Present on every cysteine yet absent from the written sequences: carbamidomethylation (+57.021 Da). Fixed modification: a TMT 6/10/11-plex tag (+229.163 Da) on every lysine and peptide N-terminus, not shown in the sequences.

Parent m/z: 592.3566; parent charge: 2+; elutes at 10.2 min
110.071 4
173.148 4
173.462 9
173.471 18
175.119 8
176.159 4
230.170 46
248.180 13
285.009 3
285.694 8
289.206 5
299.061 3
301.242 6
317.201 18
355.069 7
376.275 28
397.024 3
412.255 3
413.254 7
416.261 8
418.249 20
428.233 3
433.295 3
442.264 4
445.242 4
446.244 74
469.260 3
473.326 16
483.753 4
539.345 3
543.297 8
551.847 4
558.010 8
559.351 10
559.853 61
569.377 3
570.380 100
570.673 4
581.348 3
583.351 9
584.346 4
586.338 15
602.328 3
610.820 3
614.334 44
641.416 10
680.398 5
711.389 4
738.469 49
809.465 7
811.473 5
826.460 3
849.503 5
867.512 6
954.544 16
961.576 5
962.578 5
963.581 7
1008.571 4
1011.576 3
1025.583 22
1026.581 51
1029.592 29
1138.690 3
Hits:
- SEPAPPK: 0.99
Precursor error: -2.3 ppm; Share of listed intensity explained: 54%; Backbone bonds with an ion: 6 of 6; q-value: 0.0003; Protein match: ARF GTPase activator-like protein (CTHT_0044160, G0S912); Location: 214-220; Protein's organism: Chaetomium thermophilum; Measured neutral mass: 1182.699 Da; Order taken from the database: none
Fragment assignments:
- 570.380: y3
- 446.244: b2
- 738.469: y5
- 230.170: cleaved tag
- 614.334: b4
- 376.275: y1
- 418.249: a2
- 317.201: b1
- 473.326: y2
- 586.338: a4
- 641.416: y4
- 583.351: p-H2O 2+
- 543.297: b3
- 867.512: y6
- 849.503: y6-H2O
- 289.206: a1
- 711.389: b5
- 428.233: b2-H2O

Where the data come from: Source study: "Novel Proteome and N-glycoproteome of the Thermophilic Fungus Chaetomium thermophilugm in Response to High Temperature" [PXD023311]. The sample originates from Thermochaetoides thermophila. Conditions of this sample: strain: CGMCC 3.17990; material: mycelium; medium: CCM medium; time: 3 days growth; temperature: 30, 50 and 55 °C mixed in one TMT set; fraction: 13. Proteins were digested with trypsin. Data were collected with HCD fragmentation on Q Exactive Plus.